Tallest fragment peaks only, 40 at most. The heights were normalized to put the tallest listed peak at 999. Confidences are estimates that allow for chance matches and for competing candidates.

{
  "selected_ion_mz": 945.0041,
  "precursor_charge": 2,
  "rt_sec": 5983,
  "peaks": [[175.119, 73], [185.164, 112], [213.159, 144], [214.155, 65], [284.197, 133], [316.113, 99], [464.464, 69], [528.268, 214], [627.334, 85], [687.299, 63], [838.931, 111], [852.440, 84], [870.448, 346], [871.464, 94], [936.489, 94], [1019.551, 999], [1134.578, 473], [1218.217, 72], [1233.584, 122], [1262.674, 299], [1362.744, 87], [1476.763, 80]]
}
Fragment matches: 175.119 -> y1 | 185.164 -> a2 | 213.159 -> b2 | 284.197 -> b3 | 316.113 -> internal AED | 528.268 -> b5 | 627.334 -> b6 | 838.931 -> y15^2+ | 852.440 -> b8-18 | 870.448 -> b8 | 936.489 -> p-17^2+ | 1019.551 -> y9 | 1134.578 -> y10 | 1262.674 -> y11 | 1476.763 -> y13
Suggested sequence: VLAEDVKDPYTGEIIAR
Estimated probability: 99%
PTMs: none
Elemental formula: C84H137N21O28
Intensity explained: 85%
Taxon: Aquifex aeolicus
Precursor neutral mass: 1887.994 Da
Order taken from the database: V1-L2, P9-A16

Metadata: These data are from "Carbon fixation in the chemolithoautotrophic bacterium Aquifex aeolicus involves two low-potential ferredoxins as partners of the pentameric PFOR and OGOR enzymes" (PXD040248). Sample species: Aquifex aeolicus. Conditions of this sample: strain: VF5; material: cells; medium: SME mineral medium with thiosulfate under H2/CO2; time: late exponential phase; extract: total protein extract (5% SDS), S-Trap digestion. Enzymatic digestion was performed using trypsin. These are HCD spectra acquired on Q Exactive.